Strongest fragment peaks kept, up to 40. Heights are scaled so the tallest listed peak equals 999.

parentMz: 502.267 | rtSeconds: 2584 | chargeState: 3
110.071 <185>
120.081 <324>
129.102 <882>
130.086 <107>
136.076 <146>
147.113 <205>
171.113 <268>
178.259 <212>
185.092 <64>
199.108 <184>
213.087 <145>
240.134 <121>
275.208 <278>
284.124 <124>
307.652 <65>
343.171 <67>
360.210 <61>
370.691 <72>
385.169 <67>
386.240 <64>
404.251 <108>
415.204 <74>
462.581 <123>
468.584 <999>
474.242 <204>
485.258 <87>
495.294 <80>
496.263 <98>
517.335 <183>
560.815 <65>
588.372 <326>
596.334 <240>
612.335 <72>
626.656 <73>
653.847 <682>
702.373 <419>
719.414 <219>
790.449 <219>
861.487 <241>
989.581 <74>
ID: TPDAMKAAMALEKK, very strong
Elemental formula: C64H113N17O20S2
Monoisotopic mass: 1503.7789 Da
Matched intensity: 78%
Bonds covered: 13 of 13
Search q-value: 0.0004
From protein: Ferritin light chain (FTL, P02792)
Protein's organism: Homo sapiens
Observed mass: 1503.779 Da
Order not shown by the fragments: none
Labelled peaks: y1 (147.113) | y2 (275.208) | y3 (404.251) | y4 (517.335) | y5 (588.372) | y6 (719.414) | y6(2+) (360.210) | y7 (790.449) | y8 (861.487) | y9 (989.581) | y9(2+) (495.294) | y10(2+) (560.815) | y11(2+) (596.334) | y12(2+) (653.847) | y13(2+) (702.373) | y13(3+) (468.584) | b2 (199.108) | b4 (385.169) | y1-H2O (129.102) | y1-NH3 (130.086) | y3-H2O (386.240) | a2 (171.113) | parent-H2O(3+) (496.263) | internal PD-CO (185.092) | internal PD (213.087) | internal PDA (284.124)

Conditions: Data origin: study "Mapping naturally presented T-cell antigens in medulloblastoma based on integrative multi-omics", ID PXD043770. Taxonomy: Homo sapiens. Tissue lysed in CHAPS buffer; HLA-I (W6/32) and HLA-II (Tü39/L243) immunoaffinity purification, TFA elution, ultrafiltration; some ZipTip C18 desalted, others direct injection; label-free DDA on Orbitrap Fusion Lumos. Recorded for this sample: material: brain tumor tissue; clinical group: medulloblastoma; extract: HLA class II immunoprecipitation (Tü39 and L243). Undigested sample; no protease applied. Note that the data were acquired on Orbitrap Fusion Lumos with HCD fragmentation.